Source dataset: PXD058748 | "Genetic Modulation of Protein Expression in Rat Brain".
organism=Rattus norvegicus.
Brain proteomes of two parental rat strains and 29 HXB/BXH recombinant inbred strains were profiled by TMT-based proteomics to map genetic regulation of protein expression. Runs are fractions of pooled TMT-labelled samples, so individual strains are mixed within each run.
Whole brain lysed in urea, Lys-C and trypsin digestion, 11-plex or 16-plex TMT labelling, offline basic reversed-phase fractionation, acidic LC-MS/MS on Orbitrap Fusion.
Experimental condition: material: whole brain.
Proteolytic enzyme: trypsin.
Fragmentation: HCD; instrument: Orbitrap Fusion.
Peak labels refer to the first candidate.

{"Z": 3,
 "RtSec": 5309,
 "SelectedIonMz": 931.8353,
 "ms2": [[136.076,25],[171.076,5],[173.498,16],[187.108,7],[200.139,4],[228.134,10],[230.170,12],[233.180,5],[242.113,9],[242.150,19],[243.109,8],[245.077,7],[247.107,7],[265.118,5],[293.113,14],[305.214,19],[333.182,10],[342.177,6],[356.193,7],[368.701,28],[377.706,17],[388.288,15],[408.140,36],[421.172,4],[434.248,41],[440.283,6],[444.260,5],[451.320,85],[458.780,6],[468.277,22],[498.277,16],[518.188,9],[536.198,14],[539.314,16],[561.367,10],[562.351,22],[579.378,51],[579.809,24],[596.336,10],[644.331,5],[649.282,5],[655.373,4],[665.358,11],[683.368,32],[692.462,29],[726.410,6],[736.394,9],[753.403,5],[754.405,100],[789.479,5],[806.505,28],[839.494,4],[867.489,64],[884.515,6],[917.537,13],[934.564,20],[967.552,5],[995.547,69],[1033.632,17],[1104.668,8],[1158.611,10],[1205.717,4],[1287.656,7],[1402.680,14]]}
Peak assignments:
| m/z | ion |
|---|---|
| 451.320 | y(1)+ |
| 579.378 | y(2)+ |
| 692.462 | y(3)+ |
| 806.505 | y(4)+ |
| 934.564 | y(5)+ |
| 1033.632 | y(6)+ |
| 1104.668 | y(7)+ |
| 1205.717 | y(8)+ |
| 468.277 | b(1)+ |
| 539.314 | b(2)+ |
| 596.336 | b(3)+ |
| 683.368 | b(4)+ |
| 754.405 | b(5)+ |
| 867.489 | b(6)+ |
| 995.547 | b(7)+ |
| 1158.611 | b(8)+ |
| 1287.656 | b(9)+ |
| 1402.680 | b(10)+ |
| 561.367 | y(2)-H2O+ |
| 562.351 | y(2)-NH3+ |
| 789.479 | y(4)-NH3+ |
| 917.537 | y(5)-NH3+ |
| 665.358 | b(4)-H2O+ |
| 736.394 | b(5)-H2O+ |
| 440.283 | a(1)+ |
| 655.373 | a(4)+ |
| 726.410 | a(5)+ |
| 839.494 | a(6)+ |
| 967.552 | a(7)+ |
| 187.108 | int(VS) |
| 200.139 | int(VQ-CO) |
| 228.134 | int(VQ) |
| 242.150 | int(LQ) |
| 243.109 | int(QN) |
| 245.077 | int(ED) |
| 265.118 | int(YE-CO) |
| 293.113 | int(YE) |
| 342.177 | int(VQN) |
| 356.193 | int(QNL) |
| 408.140 | int(YED) |
| 421.172 | int(QYE) |
| 536.198 | int(QYED) |
| 136.076 | imm Y |
| 305.214 | intact tag |
Ranked matches:
1. [+304.2071]-YAGSALQYEDVSTAVQNLQK[+304.2071]: 0.99
Modifications: a TMTpro tag on the N-terminus and a TMTpro tag on K20
Chemical formula: C111[13C]14H199N27[15N]4O40
Precursor error: -0.0 ppm
Cleavages seen: 18 of 19
From protein: Vacuolar protein sorting-associated protein VTA1 homolog (Vta1, A6JP73)
Organism: Rattus norvegicus